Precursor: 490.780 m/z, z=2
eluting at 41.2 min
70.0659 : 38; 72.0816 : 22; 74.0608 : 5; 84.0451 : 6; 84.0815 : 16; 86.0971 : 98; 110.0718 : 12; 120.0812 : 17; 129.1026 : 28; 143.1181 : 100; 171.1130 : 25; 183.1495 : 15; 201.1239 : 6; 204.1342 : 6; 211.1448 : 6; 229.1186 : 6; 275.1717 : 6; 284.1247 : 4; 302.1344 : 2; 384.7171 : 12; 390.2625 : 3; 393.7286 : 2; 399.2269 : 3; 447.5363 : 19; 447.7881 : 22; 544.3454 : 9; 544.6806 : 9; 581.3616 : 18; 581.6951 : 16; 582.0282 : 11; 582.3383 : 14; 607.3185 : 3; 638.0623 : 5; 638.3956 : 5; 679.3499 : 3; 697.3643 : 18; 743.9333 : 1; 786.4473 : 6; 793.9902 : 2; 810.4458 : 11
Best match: GLLDLGHAGK 99%
Formula: C43H73N13O13
Calculated mass: 979.5451 Da
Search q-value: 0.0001
Source protein: Germinal-center associated nuclear protein (Mcm3ap, Q9WUU9)
Taxon: Mus musculus
Neutral mass: 979.545 Da
Residues whose order the peaks leave open: G1-L2, L5-H7, G9-K10
Ion assignments:
84.0815	K-NH3 immonium
86.0971	L/I immonium
110.0718	H immonium
129.1026	y1-H2O
143.1181	a2
171.1130	b2
201.1239	internal LD-CO
204.1342	y2
229.1186	internal LD
275.1717	y3
399.2269	b4
582.3383	y6
679.3499	y7-H2O
697.3643	y7
810.4458	y8

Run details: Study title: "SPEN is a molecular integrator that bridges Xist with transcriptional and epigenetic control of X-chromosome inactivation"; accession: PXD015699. This sample is of Mus musculus origin. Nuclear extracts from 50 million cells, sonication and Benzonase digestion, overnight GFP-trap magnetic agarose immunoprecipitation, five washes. Conditions of this sample: material: nuclear extract; extract: GFP-trap immunoprecipitate. Proteolysis: trypsin. Run on Q Exactive HF-X, fragmented with HCD.